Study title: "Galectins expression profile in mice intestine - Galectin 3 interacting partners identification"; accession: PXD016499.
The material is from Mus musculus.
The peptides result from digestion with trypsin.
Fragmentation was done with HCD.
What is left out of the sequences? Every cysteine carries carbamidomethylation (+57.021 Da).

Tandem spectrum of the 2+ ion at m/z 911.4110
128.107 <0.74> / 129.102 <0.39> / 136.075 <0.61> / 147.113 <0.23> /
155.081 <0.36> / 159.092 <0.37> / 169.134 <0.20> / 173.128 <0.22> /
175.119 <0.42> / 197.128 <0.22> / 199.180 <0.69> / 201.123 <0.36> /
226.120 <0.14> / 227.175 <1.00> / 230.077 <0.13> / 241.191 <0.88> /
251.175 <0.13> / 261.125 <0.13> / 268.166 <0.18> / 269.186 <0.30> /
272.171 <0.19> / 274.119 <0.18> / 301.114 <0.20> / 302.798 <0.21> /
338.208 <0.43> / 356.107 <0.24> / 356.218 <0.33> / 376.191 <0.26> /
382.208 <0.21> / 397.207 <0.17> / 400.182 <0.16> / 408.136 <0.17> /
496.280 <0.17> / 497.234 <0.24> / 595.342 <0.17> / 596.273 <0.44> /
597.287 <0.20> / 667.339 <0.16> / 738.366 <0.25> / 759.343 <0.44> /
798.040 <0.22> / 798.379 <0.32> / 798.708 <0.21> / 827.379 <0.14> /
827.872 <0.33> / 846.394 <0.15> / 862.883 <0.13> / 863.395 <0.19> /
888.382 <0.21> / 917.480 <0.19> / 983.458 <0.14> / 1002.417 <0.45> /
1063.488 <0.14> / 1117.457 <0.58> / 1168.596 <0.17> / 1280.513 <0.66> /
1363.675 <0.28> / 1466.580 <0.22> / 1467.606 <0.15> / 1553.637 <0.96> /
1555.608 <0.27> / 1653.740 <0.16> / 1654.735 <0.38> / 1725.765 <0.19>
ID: (+42.01)-LISWYDNEYGYSNR (confidence 0.75)
Peak labels: 1553.637: y12; 241.191: a2; 128.107: a1; 1280.513: y10; 136.075: Y immonium; 1117.457: y9; 1002.417: y8; 596.273: y5; 759.343: y6; 338.208: b3-H2O; 175.119: y1; 159.092: W immonium; 201.123: internal IS; 356.218: b3; 269.186: b2; 376.191: y3; 1466.580: y11; 173.128: internal IS-CO; 888.382: y7; 274.119: internal SW; 1063.488: b8; 230.077: internal DN; 251.175: b2-H2O